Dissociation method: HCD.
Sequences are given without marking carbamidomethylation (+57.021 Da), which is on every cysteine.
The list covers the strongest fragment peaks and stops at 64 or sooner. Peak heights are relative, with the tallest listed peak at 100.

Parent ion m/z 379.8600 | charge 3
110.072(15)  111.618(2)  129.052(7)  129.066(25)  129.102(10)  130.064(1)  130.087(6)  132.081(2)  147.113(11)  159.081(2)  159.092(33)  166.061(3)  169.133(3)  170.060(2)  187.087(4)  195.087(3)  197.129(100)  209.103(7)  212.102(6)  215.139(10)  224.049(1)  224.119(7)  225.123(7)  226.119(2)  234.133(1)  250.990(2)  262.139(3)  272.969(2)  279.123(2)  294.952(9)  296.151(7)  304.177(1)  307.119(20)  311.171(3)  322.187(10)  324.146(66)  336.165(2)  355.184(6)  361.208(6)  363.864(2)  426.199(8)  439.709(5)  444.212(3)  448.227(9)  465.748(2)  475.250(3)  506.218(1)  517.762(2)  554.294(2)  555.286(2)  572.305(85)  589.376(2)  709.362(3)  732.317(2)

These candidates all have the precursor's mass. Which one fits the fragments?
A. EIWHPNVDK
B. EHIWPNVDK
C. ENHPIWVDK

A
Number of matched b and y ions: 8 for A, 5 for B and 4 for C.

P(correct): 0.99
Annotated peaks:
y1 +K 147.11
y2 +D 262.14
y3 +V 361.21
y4 +N 475.25
y5 +P 572.31
y6 +H 709.36
y6++ 355.18
y7++ +W 448.23
y1-H2O 129.10
y1-NH3 130.09
y5-H2O 554.29
y7-NH3++ 439.71
b2-H2O 225.12
a2 215.14
PNV internal 311.17
PNVD internal 426.20
imm(H) 110.07
imm(W) 159.09